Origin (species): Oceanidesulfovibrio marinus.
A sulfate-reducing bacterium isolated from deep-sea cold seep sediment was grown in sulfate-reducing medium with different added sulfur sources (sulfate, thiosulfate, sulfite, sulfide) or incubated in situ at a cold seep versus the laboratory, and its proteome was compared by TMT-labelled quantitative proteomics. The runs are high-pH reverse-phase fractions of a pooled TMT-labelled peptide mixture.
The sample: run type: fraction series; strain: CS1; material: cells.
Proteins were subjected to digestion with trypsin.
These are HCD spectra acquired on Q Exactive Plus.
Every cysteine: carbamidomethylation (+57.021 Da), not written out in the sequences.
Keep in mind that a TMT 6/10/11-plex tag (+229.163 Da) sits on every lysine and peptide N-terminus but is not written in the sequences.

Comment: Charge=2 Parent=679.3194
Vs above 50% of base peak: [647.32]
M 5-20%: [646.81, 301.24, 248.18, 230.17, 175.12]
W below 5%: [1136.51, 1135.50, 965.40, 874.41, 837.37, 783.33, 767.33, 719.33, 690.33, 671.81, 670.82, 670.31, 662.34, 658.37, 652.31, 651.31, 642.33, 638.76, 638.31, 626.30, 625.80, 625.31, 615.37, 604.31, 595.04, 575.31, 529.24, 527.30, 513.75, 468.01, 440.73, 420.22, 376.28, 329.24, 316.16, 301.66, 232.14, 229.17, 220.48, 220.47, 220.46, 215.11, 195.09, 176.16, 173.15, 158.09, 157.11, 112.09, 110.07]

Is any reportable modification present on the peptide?
Yes. On the peptide: oxidation on M5.

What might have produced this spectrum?
VMDDM[Oxidation]TSTGR
Confidence: 0.95
Competing matches: VM[Oxidation]DDMTSTGR (confidence 0.05)

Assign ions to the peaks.
175.12: y1, 232.14: y2, 420.22: y4, 783.33: y7, 329.24: b1, 575.31: b3, 690.33: b4, 837.37: b5, 157.11: y1-18, 158.09: y1-17, 215.11: y2-17, 316.16: y3-17, 604.31: y6-64, 719.33: y7-64, 965.40: y9-64, 874.41: b6-64, 301.24: a1, 662.34: a4, 647.32: prec-64^2+, 670.31: prec-18^2+, 112.09: imm. R-17, 230.17: whole tag